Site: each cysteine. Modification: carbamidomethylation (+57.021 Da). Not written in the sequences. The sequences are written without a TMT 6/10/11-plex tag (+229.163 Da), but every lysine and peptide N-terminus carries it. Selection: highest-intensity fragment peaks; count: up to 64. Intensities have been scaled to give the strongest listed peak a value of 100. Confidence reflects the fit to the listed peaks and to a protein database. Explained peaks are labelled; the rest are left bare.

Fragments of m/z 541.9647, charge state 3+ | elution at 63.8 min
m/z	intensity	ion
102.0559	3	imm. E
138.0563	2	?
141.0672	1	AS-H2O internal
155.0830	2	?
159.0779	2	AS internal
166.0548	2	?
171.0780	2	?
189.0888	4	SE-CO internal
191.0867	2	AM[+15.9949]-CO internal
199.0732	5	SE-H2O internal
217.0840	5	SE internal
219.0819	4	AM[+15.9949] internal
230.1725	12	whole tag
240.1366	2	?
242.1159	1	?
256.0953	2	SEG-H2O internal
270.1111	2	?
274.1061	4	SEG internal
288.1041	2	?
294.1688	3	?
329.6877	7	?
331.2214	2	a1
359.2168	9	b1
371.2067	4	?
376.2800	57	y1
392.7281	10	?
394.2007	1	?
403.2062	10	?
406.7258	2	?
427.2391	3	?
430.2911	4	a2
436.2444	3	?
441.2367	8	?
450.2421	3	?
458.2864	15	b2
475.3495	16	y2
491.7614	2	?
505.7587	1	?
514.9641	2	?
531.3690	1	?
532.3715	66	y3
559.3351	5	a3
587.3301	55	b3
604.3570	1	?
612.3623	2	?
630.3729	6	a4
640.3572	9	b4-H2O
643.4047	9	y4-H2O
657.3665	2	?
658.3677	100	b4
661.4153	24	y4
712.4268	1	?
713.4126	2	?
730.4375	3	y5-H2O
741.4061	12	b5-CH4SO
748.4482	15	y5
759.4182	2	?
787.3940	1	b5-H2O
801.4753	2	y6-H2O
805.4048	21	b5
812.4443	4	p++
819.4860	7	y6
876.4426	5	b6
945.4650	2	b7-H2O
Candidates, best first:
  EVEAM[+15.9949]ASEGVK (0.99)
Mods: oxidation on M5
Chemical formula: C63[13C]8H120N14[15N]2O24S
Monoisotopic mass: 1622.8591 Da
Precursor mass error: +8.1 ppm
Explained intensity: 85%
Protein match: Ribosomal protein uS12 methylthiotransferase RimO (rimO, Q24W37)
Protein's organism: Desulfitobacterium hafniense
Neutral mass: 1622.872 Da
Residues the ladder does not order: none

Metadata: Biological source: Desulfitobacterium hafniense DCB-2. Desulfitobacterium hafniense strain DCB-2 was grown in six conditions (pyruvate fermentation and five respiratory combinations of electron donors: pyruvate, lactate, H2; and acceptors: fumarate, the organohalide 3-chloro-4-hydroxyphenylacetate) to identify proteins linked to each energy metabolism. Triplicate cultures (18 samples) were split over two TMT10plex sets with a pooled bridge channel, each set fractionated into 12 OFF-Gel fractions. Sample details: strain: DCB-2; material: cells; extract: OFF-Gel peptide fraction; fraction: 01. For digestion, trypsin was used. The measurements used Orbitrap Fusion Lumos as the mass spectrometer and HCD for fragmentation.